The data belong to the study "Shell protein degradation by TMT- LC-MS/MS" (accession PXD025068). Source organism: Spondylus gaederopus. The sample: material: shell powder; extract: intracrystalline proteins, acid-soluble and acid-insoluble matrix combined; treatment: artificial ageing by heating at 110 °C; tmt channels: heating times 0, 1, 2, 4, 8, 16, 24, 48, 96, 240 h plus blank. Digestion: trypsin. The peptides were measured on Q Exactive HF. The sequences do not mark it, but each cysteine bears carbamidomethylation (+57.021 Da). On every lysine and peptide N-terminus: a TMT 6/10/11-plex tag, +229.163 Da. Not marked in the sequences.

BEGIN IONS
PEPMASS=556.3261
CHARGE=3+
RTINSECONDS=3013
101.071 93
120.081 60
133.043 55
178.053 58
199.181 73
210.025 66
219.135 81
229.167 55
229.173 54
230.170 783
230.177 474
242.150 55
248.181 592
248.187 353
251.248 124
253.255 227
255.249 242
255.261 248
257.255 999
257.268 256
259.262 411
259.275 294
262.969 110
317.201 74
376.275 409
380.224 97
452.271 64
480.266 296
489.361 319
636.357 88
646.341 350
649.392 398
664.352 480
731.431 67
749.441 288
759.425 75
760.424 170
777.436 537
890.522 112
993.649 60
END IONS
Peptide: SYPSLLQCLK
Match confidence: almost certain
Other possibilities: none
Formula: C70[13C]8H129N15[15N]2O20S | Calculated mass: 1665.9530 Da | Intensity explained: 48% | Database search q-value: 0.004 | Neutral mass: 1665.956 Da
Fragment matches: y1 376.28, y2 489.36, y3 649.39, b1 317.20, b2 480.27, b4 664.35, b5 777.44, b6 890.52, y4-NH3 760.42, b4-H2O 646.34, b5-H2O 759.43, a2 452.27, a4 636.36, a5 749.44, immonium Q 101.07, immonium C(cam) 133.04, cleaved tag 230.17